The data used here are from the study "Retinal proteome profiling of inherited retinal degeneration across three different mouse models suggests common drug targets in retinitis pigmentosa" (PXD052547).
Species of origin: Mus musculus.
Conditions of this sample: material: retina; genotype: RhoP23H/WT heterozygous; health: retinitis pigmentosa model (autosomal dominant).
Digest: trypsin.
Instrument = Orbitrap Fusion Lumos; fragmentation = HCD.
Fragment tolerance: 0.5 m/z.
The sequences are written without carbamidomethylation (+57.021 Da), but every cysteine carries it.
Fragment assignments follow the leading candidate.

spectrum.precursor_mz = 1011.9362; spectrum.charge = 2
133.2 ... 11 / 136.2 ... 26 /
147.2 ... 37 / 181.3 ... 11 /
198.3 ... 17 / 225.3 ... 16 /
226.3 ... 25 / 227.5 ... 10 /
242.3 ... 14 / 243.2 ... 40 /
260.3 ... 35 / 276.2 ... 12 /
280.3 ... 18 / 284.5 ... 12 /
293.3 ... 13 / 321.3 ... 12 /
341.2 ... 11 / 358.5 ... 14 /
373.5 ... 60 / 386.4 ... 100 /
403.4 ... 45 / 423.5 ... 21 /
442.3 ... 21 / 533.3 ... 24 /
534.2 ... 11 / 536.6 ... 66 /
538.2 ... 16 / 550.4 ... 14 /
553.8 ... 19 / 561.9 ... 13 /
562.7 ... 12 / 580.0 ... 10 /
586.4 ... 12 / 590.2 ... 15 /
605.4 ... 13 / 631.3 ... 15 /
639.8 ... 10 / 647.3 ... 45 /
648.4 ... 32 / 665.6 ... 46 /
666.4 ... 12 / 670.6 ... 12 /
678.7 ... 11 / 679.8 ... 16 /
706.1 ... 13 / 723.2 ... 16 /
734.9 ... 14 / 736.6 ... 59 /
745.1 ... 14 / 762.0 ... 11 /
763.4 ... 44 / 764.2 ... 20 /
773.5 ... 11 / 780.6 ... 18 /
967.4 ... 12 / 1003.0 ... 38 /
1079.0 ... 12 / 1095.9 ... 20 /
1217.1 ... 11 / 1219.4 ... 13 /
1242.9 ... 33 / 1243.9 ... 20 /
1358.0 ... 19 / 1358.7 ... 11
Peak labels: 136.2 immonium Y, 147.2 y1, 225.3 b2-H2O, 226.3 b2-NH3, 242.3 y2-H2O, 243.2 b2, 260.3 y2, 373.5 y3, 386.4 b3-NH3, 403.4 b3, 533.3 b4-NH3, 534.2 b4-NH3 M+1, 536.6 y4, 550.4 b4, 647.3 b5-H2O, 665.6 y5 or b5, 679.8 y11++, 736.6 y6, 763.4 b6-NH3, 764.2 b6-NH3 M+1, 780.6 b6, 1095.9 y9, 1242.9 y10, 1243.9 y10 M+1, 1358.0 y11
Ranked matches:
  QNCFDDFQCAAEYLIK at M+1 (confidence 60%)
  QNCFDDFQ(deam)CAAEYLIK (confidence 20%)
Deamidation and a 13C precursor both add about 1 Da.
Source protein: Prolyl endopeptidase (Prep, Q9QUR6) | Observed mass: 2021.858 Da (M+1 peak)